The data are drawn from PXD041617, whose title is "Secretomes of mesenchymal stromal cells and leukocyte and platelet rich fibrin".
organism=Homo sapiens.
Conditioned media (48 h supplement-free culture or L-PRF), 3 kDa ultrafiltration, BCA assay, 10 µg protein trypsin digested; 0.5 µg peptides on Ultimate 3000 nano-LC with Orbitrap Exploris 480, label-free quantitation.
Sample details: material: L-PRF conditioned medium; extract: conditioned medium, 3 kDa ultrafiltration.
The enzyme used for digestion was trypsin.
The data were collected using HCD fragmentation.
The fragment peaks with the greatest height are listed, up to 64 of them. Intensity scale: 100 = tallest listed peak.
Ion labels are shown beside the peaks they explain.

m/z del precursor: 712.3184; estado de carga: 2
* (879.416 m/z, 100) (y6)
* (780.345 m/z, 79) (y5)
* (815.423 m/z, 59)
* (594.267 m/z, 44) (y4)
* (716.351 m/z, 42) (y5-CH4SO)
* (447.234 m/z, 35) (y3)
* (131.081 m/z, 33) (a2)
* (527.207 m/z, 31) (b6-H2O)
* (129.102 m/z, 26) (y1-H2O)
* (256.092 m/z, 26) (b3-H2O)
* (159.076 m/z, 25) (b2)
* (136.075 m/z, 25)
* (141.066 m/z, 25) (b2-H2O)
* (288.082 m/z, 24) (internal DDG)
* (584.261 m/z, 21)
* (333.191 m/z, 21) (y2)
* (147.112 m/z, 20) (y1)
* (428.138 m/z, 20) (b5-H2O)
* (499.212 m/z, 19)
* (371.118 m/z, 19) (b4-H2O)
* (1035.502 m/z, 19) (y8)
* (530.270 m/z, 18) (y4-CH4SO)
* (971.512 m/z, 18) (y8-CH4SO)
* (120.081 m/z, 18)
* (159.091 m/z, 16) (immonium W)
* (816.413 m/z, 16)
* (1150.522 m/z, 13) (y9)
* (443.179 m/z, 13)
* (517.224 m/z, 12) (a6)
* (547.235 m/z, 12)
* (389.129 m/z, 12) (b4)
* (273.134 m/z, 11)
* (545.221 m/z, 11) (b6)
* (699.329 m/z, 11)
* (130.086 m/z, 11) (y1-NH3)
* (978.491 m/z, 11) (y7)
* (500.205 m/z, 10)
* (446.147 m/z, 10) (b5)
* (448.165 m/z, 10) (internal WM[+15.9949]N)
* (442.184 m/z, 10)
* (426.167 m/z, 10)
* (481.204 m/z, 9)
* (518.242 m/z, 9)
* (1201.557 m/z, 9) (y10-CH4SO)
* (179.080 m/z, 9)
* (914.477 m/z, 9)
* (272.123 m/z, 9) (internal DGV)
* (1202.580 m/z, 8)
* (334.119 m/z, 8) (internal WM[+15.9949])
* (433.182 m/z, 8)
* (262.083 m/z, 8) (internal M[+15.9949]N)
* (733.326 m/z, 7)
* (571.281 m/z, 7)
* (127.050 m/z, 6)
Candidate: GTDDGVVWM[+15.9949]NWK [firm, 98%]
Modified residues: oxidation on M9; Chemical formula: C63H90N16O20S; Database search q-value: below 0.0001; From protein: Fibrinogen beta chain (FGB, P02675); Position in protein: 460-471; Precursor neutral mass: 1422.622 Da; Specificity: one end was not made by the enzyme